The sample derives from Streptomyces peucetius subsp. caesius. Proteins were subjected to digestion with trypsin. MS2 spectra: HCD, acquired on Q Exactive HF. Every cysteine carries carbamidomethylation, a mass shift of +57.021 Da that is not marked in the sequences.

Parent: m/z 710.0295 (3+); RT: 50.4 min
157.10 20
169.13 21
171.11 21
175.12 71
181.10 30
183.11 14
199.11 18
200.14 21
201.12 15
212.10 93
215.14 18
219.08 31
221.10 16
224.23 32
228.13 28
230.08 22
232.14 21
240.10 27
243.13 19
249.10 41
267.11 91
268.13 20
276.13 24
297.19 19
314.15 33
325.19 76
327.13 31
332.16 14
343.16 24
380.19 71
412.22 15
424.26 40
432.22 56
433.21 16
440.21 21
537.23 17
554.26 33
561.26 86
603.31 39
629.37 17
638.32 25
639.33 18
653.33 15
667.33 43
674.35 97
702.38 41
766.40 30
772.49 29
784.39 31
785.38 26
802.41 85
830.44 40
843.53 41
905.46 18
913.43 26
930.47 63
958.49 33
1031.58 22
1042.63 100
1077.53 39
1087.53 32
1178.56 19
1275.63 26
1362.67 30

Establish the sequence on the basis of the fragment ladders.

Precursor neutral mass is 2127.067 Da (m/z 710.0295, charge state 3+).

Stepping through the y ions from the C-terminus, beginning from water plus a proton (19.018):
y1 175.12: +156.10 = R
y3 432.22: +257.10 = possibly A + W, or C(+57.02) + P, or E + Q
y4 561.26: +129.04 = E
y5 674.35: +113.09 = L/I
y6 802.41: +128.06 = Q
y7 930.47: +128.06 = Q
y8 1077.53: +147.06 = F
y10 1275.63: +198.10 = possibly P + T
y11 1362.67: +87.04 = S
Step from the last y ion to MH+: 765.40 = residues not identified by this step

b series from the N-terminal end, starting value H+ (1.007):
b2 228.13: +227.12 = possibly A + R, or L/I + N, or Q + V
b3 343.16: +115.03 = D
b4 440.21: +97.05 = P
b5 554.26: +114.05 = N
b6 667.33: +113.07 = L/I
b7 766.40: +99.07 = V

These steps get as far as <227.12>DPNLVS<198.10>FQQLE<257.10>R, leaving the gaps open. Leu and Ile weigh the same, so both are written L.

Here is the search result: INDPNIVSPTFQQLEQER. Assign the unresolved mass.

The gap of 227.12 is IN, calculated 227.127.
The gap of 198.10 is PT, calculated 198.100.
The gap of 257.10 is QE, calculated 257.101.
Total: 2127.060 Da calculated, 2127.067 Da from the precursor.

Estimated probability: 0.99
Identified fragments:
mz,ion
175.12,y1+
200.14,a2+
228.13,b2+
325.19,internal-PNI
327.13,internal-NDP
343.16,b3+
412.22,a4+
424.26,internal-PNIV
432.22,y3+
440.21,b4+
537.23,b5-NH3+
554.26,b5+
561.26,y4+
638.32,y10++
667.33,b6+
674.35,y5+
766.40,b7+
784.39,y6-H2O+
785.38,y6-NH3+
802.41,y6+
913.43,y7-NH3+
930.47,y7+
1077.53,y8+
1275.63,y10+
1362.67,y11+
Probably co-isolated: MSLEQQVEELGR, charge 2, m/z 709.85; its peaks: b2+ 219.08, y2+ 232.14, b3+ 332.16, y5+ 603.31, y7+ 830.44, y8+ 958.49, y9+ 1087.53